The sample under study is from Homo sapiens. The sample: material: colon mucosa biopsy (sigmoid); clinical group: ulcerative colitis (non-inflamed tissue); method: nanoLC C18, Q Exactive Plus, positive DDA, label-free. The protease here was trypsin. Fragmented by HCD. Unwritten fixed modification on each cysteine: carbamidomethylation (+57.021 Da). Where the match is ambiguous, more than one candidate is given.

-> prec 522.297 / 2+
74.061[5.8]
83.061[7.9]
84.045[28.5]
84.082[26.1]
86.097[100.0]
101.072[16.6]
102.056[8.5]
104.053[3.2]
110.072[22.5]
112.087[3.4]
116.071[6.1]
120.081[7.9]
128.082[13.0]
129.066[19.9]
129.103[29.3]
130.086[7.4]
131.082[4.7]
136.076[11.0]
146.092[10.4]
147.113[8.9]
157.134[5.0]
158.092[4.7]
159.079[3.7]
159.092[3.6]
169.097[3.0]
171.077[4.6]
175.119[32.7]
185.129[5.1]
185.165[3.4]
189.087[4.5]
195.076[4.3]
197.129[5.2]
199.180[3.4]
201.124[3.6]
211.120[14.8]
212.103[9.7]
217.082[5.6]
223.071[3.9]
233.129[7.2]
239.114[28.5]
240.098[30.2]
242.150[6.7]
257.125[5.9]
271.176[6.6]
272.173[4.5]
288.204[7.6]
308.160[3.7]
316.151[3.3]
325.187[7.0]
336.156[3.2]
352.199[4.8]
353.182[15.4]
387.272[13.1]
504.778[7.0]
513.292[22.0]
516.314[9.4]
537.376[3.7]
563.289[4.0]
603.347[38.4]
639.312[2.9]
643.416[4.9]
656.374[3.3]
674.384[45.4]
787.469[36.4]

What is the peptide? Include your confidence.
QQLASEVLR
Confidence: 0.99

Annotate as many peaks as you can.
84.05 immonium E-H2O, 86.10 immonium L/I, 101.07 a1, 102.06 immonium E, 112.09 immonium R-NH3, 131.08 int. AS-CO, 157.13 int. LA-CO, 158.09 y1-NH3, 159.08 int. AS, 175.12 y1, 185.13 int. LA, 189.09 int. SE-CO, 217.08 int. SE, 239.11 b2-H2O, 240.10 b2-NH3, 242.15 int. QL, 257.13 b2, 271.18 y2-NH3, 288.20 y2, 316.15 int. SEV, 352.20 b3-H2O, 353.18 b3-NH3, 387.27 y3, 513.29 prec-H2O++, 516.31 y4, 603.35 y5, 639.31 b6-H2O, 656.37 y6-H2O, 674.38 y6, 787.47 y7

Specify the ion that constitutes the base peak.
Identity of m/z 86.097: immonium L/I - the immonium ion of leucine or isoleucine.

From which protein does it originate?
Nitric oxide synthase, inducible (NOS2, P35228), residues 1062 to 1070.

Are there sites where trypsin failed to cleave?
Count: 0.